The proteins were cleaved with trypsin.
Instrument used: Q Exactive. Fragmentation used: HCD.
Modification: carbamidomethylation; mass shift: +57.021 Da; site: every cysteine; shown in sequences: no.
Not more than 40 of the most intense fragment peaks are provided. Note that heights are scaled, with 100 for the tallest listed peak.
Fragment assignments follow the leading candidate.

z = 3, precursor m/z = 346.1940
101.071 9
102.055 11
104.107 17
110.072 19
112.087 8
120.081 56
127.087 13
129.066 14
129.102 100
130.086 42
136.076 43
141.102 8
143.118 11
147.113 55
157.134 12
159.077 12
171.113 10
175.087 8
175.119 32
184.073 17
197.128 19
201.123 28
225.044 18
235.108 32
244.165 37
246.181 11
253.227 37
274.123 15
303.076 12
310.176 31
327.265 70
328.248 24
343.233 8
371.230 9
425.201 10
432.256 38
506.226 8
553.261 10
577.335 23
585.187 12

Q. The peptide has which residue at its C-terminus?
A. K, that is, lysine.

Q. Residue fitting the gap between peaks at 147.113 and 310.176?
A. Between the peaks lies a gap of 163.063, matching tyrosine (Y), for which the residue mass is 163.063.

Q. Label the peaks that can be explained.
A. 147.113 y1 +K, 310.176 y2 +Y, 425.201 y3 +D, 553.261 y5 +GA, 371.230 b3 +IKE, 129.102 y1-H2O, 130.086 y1-NH3, 343.233 a3, 102.055 Imm-E, 136.076 Imm-Y

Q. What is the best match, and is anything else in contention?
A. IKELGADYK
Estimated confidence: confident

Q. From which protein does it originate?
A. DJ-1/PfpI domain-containing protein (D9Q98_009639, A0A9D4YSF4), residues 184 to 192 (not unique: other genes encoding it, 1).